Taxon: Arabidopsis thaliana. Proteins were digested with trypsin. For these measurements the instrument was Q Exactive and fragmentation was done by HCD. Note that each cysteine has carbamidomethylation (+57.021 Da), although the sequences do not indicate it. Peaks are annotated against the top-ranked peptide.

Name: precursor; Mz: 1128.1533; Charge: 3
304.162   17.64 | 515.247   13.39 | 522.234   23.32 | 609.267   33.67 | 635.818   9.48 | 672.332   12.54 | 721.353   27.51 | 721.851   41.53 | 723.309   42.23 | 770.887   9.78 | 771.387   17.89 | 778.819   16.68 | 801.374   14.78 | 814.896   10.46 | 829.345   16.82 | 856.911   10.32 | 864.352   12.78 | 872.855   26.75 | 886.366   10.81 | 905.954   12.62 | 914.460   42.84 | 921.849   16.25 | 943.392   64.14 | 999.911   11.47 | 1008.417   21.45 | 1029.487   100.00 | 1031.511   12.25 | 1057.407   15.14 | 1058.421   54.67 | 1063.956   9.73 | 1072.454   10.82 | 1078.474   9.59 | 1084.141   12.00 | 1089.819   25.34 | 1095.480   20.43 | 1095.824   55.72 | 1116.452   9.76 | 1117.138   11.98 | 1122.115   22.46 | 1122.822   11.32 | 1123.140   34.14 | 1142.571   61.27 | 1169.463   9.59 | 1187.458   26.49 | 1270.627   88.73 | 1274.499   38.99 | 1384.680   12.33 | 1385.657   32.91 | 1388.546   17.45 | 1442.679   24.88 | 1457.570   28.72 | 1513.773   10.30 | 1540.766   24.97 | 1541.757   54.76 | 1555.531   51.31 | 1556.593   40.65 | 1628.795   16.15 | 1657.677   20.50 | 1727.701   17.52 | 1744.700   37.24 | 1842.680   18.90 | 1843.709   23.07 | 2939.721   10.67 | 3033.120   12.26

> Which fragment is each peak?
  304.16 y2
  515.25 b9 2+
  522.23 y4
  609.27 y5
  635.82 b11 2+
  672.33 b6
  721.35 b13 2+
  721.85 b13 2+ M+1
  723.31 y6
  770.89 b14 2+
  771.39 b14 2+ M+1
  778.82 y14-H3PO4 2+
  801.37 b7
  829.35 y15-H3PO4 2+
  872.86 y16-H3PO4 2+
  886.37 y7
  905.95 b17-NH3 2+
  914.46 b8
  921.85 y16 2+
  943.39 y8
  1029.49 b9
  1058.42 y9
  1142.57 b10
  1169.46 y10-H2O
  1187.46 y10
  1270.63 b11
  1274.50 y11
  1384.68 b12
  1388.55 y12
  1457.57 y13-H3PO4
  1540.77 b14
  1555.53 y13
  1657.68 y15-H3PO4
  1744.70 y16-H3PO4
  1842.68 y16

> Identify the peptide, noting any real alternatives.
VVSRDDELDLQNGVSTVS[Phospho]NSEDGYNSSMER
Estimated confidence: 98%

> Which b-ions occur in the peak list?
b6, b7, b8, b9, b10, b11, b12, b13 and b14.

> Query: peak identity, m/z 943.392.
The signal at m/z 943.392 is annotated y8: the last 8 residues (GYNSSMER), charge 1+.

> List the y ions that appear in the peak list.
y2, y4, y5, y6, y7, y8, y9, y10, y11, y12, y13 and y16.

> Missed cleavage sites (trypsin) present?
1, located after R4.